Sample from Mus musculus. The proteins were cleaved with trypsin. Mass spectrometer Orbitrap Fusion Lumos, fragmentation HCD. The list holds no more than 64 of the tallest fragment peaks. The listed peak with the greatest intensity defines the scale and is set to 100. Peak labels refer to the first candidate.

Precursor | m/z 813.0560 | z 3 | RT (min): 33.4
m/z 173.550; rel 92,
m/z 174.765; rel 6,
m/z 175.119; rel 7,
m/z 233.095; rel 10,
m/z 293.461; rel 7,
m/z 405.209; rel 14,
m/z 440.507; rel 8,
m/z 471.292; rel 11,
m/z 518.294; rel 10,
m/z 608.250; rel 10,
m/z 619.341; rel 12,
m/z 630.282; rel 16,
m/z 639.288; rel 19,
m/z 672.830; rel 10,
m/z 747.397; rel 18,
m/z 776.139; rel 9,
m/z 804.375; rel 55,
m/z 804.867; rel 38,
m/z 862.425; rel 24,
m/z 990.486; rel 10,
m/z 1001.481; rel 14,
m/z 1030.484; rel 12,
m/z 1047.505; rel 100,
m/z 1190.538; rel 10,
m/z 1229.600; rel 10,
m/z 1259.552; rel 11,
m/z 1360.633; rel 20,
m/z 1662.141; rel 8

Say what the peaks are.
y1 175.119, b2 233.095, y3 405.209, y4 518.294, y5 619.341, b11-H2O(2+) 630.282, b11(2+) 639.288, y12-NH3(2+) 672.830, y6 747.397, y7 862.425, y8 990.486, y9-NH3 1030.484, y9 1047.505, b10 1190.538, y11-H2O 1229.600, b11-H2O 1259.552

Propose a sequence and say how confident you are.
MTQEKLEESNSIGQDQTLTER, probability 99%